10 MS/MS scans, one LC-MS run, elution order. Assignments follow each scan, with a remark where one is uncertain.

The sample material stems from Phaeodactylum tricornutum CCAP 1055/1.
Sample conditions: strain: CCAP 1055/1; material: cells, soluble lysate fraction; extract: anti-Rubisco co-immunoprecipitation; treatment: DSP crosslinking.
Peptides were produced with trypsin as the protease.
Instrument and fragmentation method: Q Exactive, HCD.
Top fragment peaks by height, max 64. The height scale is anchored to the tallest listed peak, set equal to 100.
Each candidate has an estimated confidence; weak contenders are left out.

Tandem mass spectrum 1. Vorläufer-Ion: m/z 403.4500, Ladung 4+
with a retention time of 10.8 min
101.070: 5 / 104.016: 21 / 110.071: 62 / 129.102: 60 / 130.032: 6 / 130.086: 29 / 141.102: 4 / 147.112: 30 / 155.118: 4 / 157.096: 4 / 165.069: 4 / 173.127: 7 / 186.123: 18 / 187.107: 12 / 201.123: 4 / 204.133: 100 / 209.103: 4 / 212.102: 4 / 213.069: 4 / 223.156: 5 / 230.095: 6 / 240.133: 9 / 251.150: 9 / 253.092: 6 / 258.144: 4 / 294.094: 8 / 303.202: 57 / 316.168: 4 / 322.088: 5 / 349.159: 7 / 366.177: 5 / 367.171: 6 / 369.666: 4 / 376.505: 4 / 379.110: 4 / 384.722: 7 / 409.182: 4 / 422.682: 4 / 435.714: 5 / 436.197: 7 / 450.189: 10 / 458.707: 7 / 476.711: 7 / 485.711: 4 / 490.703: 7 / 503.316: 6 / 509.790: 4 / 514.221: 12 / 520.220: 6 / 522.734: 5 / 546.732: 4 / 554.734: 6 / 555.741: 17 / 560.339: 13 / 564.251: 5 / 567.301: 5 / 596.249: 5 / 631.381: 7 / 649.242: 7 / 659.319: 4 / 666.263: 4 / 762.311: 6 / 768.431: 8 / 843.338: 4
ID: M(ox)C(pam)GVDHIHAGTVVGK
Match confidence: 0.90
Measured neutral mass: 1609.771 Da
Annotated peaks: imm(H) at 110.071, y1-H2O+ at 129.102, y1-NH3+ at 130.086, y1+ at 147.112, int GV at 157.096, int TV-CO at 173.127, y2-H2O+ at 186.123, y2-NH3+ at 187.107, int TV at 201.123, y2+ at 204.133, int HA at 209.103, int HI-CO at 223.156, int GTV-H2O at 240.133, int HI at 251.150, int DH at 253.092, int GTV at 258.144, a2+ at 294.094, y3+ at 303.202, b2+ at 322.088, int DHI at 366.177, int HAGT at 367.171, b3+ at 379.110, y8++ at 384.722, int GVDH at 409.182, b8++ at 490.703, y5+ at 503.316, y10++ at 509.790, b10++ at 554.734, y6+ at 560.339, y11++ at 567.301, b11-H2O++ at 596.249, y7+ at 631.381, b6-CH4SO+ at 666.263, y8+ at 768.431, b7+ at 843.338

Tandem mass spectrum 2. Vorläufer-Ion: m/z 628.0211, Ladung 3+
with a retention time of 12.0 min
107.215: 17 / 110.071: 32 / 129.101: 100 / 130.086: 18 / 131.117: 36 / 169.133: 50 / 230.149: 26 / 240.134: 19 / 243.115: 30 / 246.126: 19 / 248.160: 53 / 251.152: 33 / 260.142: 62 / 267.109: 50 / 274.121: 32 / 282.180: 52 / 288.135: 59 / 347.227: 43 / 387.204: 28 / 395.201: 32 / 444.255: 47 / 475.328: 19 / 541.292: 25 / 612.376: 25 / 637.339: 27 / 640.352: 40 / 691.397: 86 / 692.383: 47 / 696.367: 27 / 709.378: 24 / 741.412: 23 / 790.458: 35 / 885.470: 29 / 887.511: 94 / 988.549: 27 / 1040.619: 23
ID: LC(pam)VLHEKTPVSEKVTK
Match confidence: 0.75
Measured neutral mass: 1881.041 Da
Annotated peaks: imm(H) at 110.071, y1-H2O+ at 129.101, y1-NH3+ at 130.086, y2-H2O+ at 230.149, int C(pam)V-CO at 246.126, y2+ at 248.160, a2+ at 260.142, int HE at 267.109, int C(pam)V at 274.121, b2+ at 288.135, y3+ at 347.227, b3+ at 387.204, int HEK at 395.201, y8++ at 444.255, y4+ at 475.328, int PVSEK at 541.292, b5+ at 637.339, y6+ at 691.397, y7+ at 790.458, y8+ at 887.511, y9+ at 988.549

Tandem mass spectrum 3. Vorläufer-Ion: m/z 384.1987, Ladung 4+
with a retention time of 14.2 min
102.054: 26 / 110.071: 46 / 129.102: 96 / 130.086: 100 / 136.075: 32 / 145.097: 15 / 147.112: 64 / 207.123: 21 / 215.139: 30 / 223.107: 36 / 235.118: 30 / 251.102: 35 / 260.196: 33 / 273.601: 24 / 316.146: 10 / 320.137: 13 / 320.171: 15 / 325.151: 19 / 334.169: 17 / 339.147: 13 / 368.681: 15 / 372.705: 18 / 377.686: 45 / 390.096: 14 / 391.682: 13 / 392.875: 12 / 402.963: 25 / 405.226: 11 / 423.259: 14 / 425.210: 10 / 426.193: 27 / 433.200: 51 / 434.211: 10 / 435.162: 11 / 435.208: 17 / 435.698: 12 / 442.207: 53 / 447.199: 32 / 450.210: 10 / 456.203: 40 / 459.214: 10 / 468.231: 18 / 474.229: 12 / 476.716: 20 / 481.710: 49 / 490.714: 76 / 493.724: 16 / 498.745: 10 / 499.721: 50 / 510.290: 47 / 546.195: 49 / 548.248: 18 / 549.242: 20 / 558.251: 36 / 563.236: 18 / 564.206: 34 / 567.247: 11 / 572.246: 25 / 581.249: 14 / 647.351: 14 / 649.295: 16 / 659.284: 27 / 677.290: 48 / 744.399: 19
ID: LEDM(diox)RIPHSYLK
Match confidence: 0.80
Measured neutral mass: 1532.766 Da
Annotated peaks: imm(E) at 102.054, imm(H) at 110.071, y1-H2O+ at 129.102, y1-NH3+ at 130.086, imm(Y) at 136.075, y1+ at 147.112, a2+ at 215.139, y2+ at 260.196, b5++ at 339.147, y6++ at 372.705, y9+++ at 392.875, y3+ at 423.259, int DM(diox)R at 435.162, b7-H2O++ at 435.208, b7-NH3++ at 435.698, y11+++ at 474.229, y4+ at 510.290, int DM(diox)RI at 548.248, int EDM(diox)R at 564.206, y5+ at 647.351, a5+ at 649.295, b5-H2O+ at 659.284, b5+ at 677.290, y6+ at 744.399

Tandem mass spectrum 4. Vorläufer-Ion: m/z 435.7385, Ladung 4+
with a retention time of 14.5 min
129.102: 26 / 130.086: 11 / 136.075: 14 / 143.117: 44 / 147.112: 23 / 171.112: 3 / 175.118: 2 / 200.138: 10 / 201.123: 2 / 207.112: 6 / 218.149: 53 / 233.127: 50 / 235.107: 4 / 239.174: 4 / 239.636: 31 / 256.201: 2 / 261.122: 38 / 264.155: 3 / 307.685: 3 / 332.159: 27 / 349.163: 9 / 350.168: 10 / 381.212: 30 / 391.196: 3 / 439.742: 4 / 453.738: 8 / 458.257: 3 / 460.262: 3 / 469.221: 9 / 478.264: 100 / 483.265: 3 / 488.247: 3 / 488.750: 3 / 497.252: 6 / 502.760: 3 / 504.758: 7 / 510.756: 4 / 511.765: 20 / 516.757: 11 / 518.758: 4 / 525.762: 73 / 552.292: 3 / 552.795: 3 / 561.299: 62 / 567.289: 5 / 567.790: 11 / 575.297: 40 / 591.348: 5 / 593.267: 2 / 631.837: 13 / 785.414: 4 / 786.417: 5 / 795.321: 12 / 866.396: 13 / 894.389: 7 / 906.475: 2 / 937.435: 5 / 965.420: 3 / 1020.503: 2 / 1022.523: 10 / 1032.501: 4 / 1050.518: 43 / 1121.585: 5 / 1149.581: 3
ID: IK(me)SDRYESGVIPYAK
Match confidence: 0.85
Measured neutral mass: 1738.925 Da
Annotated peaks: y1-H2O+ at 129.102, y1-NH3+ at 130.086, imm(Y) at 136.075, y1+ at 147.112, y2-H2O+ at 200.138, y2-NH3+ at 201.123, int YA-CO at 207.112, y2+ at 218.149, int PY-CO at 233.127, int YA at 235.107, b2-NH3+ at 239.174, y4++ at 239.636, b2+ at 256.201, int PY at 261.122, b5++ at 307.685, int PYA at 332.159, y3+ at 381.212, b7++ at 453.738, b4+ at 458.257, y4+ at 478.264, b8-H2O++ at 488.247, b8-H2O++ iso1 at 488.750, b8++ at 497.252, b9-H2O++ at 516.757, b9++ at 525.762, b10++ at 575.297, y5+ at 591.348, b11++ at 631.837, a9+ at 1022.523, b9-H2O+ at 1032.501, b9+ at 1050.518, a10+ at 1121.585, b10+ at 1149.581

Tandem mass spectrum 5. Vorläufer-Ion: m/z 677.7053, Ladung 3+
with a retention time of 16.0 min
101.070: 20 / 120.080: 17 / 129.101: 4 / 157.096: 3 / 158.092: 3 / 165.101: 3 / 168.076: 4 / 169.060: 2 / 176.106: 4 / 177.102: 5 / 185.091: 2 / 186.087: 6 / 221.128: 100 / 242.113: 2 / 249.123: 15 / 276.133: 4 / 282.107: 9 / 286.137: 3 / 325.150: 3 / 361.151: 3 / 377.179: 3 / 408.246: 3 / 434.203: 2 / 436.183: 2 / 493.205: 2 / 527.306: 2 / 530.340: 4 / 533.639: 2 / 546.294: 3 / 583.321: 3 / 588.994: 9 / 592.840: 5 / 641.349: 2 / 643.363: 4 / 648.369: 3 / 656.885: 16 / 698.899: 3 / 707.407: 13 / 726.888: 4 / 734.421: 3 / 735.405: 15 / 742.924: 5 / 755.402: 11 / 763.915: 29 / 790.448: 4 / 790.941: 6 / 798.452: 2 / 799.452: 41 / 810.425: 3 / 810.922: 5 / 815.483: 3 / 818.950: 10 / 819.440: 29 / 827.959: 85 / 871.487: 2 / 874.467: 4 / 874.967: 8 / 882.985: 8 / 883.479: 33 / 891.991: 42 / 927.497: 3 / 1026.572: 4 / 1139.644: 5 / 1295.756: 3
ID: TFQGP(ox)ATGVIVERERLNK
Match confidence: 0.40
Measured neutral mass: 2030.094 Da
Annotated peaks: imm(Q) at 101.070, imm(F) at 120.080, y1-H2O+ at 129.101, int GV at 157.096, int QG-CO at 158.092, int P(ox)A at 185.091, int QG at 186.087, a2+ at 221.128, int GP(ox)A at 242.113, b2+ at 249.123, int FQ at 276.133, int P(ox)AT at 286.137, b3+ at 377.179, y6++ at 408.246, b4+ at 434.203, y4+ at 530.340, y11-NH3++ at 648.369, y11++ at 656.885, y12-NH3++ at 698.899, y12++ at 707.407, y13-NH3++ at 734.421, y13++ at 742.924, y14-H2O++ at 790.448, y14-NH3++ at 790.941, y6-NH3+ at 798.452, y14++ at 799.452, y6+ at 815.483, y15-H2O++ at 818.950, y15-NH3++ at 819.440, y15++ at 827.959, y16-H2O++ at 882.985, y16-NH3++ at 883.479, y16++ at 891.991, y7-NH3+ at 927.497, y8-NH3+ at 1026.572, y9-NH3+ at 1139.644, y11-NH3+ at 1295.756

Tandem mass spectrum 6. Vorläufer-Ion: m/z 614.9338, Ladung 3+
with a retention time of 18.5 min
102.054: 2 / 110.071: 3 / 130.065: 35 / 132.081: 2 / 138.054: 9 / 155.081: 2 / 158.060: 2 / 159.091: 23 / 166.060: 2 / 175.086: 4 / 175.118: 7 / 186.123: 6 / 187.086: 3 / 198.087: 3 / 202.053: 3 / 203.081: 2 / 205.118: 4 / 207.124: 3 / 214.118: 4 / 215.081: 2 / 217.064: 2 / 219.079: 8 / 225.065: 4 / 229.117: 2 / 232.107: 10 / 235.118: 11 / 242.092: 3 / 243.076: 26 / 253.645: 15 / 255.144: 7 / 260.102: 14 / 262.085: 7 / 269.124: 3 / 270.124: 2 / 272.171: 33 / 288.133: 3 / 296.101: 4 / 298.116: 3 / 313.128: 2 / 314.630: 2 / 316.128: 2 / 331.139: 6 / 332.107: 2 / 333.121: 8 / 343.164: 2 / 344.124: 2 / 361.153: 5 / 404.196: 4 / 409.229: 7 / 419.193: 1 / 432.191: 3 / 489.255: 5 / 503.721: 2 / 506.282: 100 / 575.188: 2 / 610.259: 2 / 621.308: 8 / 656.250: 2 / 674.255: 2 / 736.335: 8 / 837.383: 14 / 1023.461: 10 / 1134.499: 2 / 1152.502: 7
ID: GW(ox)AM(ox)NVEWTDDPHPR
Match confidence: 0.75
Measured neutral mass: 1841.780 Da
Annotated peaks: imm(E) at 102.054, imm(H) at 110.071, imm(W) at 159.091, y1+ at 175.118, int NV-CO at 186.123, y3++ at 205.118, int PH-CO at 207.124, int NV at 214.118, int AM(ox) at 219.079, int VE at 229.117, a2+ at 232.107, int PH at 235.118, b2-H2O+ at 242.092, y4++ at 253.645, y2-NH3+ at 255.144, b2+ at 260.102, int M(ox)N at 262.085, int WT-H2O at 270.124, y2+ at 272.171, int WT at 288.133, int EW-H2O at 298.116, b3-H2O+ at 313.128, int EW at 316.128, b3+ at 331.139, int TDD at 332.107, int AM(ox)N at 333.121, int M(ox)NV at 361.153, y3+ at 409.229, y7++ at 419.193, int AM(ox)NV at 432.191, y4-NH3+ at 489.255, y8-NH3++ at 503.721, y4+ at 506.282, b5-NH3+ at 575.188, y5+ at 621.308, b6-NH3+ at 674.255, y6+ at 736.335, y7+ at 837.383, y8+ at 1023.461, y9-H2O+ at 1134.499, y9+ at 1152.502

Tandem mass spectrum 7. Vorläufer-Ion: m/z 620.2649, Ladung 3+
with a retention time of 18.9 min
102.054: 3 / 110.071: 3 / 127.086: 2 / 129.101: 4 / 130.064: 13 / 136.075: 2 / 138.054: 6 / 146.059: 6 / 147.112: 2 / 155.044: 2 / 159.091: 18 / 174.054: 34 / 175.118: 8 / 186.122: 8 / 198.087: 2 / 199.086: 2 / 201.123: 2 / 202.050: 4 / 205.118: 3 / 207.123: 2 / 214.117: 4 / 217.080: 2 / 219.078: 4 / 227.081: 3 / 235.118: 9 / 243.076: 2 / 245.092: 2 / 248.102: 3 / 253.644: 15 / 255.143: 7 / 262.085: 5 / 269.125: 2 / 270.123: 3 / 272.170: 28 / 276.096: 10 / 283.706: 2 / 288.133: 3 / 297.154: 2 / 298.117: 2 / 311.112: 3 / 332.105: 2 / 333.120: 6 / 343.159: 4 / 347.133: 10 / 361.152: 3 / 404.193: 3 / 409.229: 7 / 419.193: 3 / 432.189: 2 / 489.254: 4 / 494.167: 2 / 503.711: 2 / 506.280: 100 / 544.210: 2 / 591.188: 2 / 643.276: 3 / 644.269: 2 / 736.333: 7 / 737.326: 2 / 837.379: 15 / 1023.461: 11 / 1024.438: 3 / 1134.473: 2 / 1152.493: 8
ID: GW(diox)AM(ox)NVEWTDDPHPR
Match confidence: 0.90
Measured neutral mass: 1857.773 Da
Annotated peaks: imm(E) at 102.054, imm(H) at 110.071, imm(W) at 159.091, y1+ at 175.118, int NV-CO at 186.122, y3++ at 205.118, int PH-CO at 207.123, int NV at 214.117, int TD at 217.080, int AM(ox) at 219.078, int PH at 235.118, a2+ at 248.102, y4++ at 253.644, y2-NH3+ at 255.143, int M(ox)N at 262.085, int WT-H2O at 270.123, y2+ at 272.170, b2+ at 276.096, int WT at 288.133, int TDD at 332.105, int AM(ox)N at 333.120, int NVE at 343.159, b3+ at 347.133, int M(ox)NV at 361.152, y3+ at 409.229, y7++ at 419.193, int AM(ox)NV at 432.189, y4-NH3+ at 489.254, b4+ at 494.167, y4+ at 506.280, b5-CH4SO+ at 544.210, b5-NH3+ at 591.188, b6-CH4SO+ at 643.276, y6+ at 736.333, y7+ at 837.379, y8+ at 1023.461, y9+ at 1152.493

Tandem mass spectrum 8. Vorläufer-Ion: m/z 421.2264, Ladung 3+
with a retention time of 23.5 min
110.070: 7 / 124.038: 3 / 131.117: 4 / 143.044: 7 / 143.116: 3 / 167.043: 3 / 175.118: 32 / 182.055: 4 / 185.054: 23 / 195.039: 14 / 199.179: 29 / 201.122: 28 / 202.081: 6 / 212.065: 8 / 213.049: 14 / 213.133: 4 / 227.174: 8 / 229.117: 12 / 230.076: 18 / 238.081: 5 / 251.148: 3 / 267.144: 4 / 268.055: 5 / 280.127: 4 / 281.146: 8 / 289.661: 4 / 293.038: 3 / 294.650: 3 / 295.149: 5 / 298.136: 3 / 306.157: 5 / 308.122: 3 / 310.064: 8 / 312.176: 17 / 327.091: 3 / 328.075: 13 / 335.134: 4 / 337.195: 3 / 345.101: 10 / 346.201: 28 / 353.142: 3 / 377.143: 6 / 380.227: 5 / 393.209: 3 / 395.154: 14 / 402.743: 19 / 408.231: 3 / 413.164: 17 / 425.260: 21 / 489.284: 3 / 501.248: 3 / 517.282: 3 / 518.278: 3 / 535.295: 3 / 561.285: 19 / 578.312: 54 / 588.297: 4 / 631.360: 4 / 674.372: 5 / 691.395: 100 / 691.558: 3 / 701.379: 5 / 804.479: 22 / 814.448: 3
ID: DNDLILH(ox)LHR
Match confidence: 0.90
Measured neutral mass: 1260.657 Da
Annotated peaks: imm(H) at 110.070, y1+ at 175.118, int LI-CO at 199.179, int DL-CO at 201.122, a2+ at 202.081, b2-H2O+ at 212.065, b2-NH3+ at 213.049, y3++ at 213.133, int LI at 227.174, int DL at 229.117, b2+ at 230.076, int LH at 251.148, int LH(ox) at 267.144, y4-NH3++ at 281.146, y4++ at 289.661, y2-NH3+ at 295.149, y2+ at 312.176, b3-H2O+ at 327.091, b3-NH3+ at 328.075, b3+ at 345.101, y5++ at 346.201, int ILH(ox) at 380.227, y6++ at 402.743, y3-NH3+ at 408.231, y3+ at 425.260, int LH(ox)LH at 517.282, y4-NH3+ at 561.285, y4+ at 578.312, y5-NH3+ at 674.372, y5+ at 691.395, y6+ at 804.479

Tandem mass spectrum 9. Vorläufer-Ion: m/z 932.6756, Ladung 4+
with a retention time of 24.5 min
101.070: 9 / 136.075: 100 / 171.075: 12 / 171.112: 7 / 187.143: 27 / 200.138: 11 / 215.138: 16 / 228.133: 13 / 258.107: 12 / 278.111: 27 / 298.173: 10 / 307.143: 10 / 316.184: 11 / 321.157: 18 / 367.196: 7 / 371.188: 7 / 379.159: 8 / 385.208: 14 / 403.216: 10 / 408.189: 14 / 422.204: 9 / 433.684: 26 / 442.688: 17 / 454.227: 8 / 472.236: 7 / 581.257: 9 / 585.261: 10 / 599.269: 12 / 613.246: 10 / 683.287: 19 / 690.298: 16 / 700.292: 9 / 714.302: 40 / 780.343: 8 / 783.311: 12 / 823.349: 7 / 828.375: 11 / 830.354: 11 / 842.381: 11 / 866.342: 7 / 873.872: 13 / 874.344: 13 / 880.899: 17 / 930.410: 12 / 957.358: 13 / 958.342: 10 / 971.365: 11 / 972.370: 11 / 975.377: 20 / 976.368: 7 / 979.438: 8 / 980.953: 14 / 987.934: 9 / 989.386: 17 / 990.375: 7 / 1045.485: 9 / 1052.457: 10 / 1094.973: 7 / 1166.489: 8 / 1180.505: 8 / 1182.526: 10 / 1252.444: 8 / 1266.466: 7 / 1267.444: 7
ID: TPQNSADC(cam)TYNLSSTLTLTSTQYNSHKEYTC(pam)K
Match confidence: 0.40
Measured neutral mass: 3726.673 Da
Annotated peaks: imm(Q) at 101.070, imm(Y) at 136.075, a2+ at 171.112, int TLT-H2O at 298.173, int TLT at 316.184, y2+ at 321.157, int TYN at 379.159, int STLT at 403.216, y3+ at 422.204, b6-H2O+ at 581.257, y4+ at 585.261, b6+ at 599.269, b7+ at 714.302, y13++ at 830.354, b8+ at 874.344, y14++ at 880.899, b9-H2O+ at 957.358, b9-NH3+ at 958.342, b9+ at 975.377, y16-NH3++ at 979.438

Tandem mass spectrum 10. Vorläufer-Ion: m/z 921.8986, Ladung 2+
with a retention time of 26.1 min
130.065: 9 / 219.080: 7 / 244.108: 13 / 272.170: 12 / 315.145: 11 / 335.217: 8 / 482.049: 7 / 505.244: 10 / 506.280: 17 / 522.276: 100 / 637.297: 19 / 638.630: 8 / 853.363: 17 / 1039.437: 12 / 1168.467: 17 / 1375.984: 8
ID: GWAM(ox)NVEWTDDP(ox)HPR
Match confidence: 0.25
Could also be: GWAM(ox)NVEWTDDPH(ox)PR (0.10)
Too few site-determining ions to place the modification firmly.
Measured neutral mass: 1841.783 Da
Annotated peaks for the first candidate: int AM(ox) at 219.080, b2+ at 244.108, y2+ at 272.170, b3+ at 315.145, y4-NH3+ at 505.244, y4+ at 522.276, y5+ at 637.297, y7+ at 853.363, y8+ at 1039.437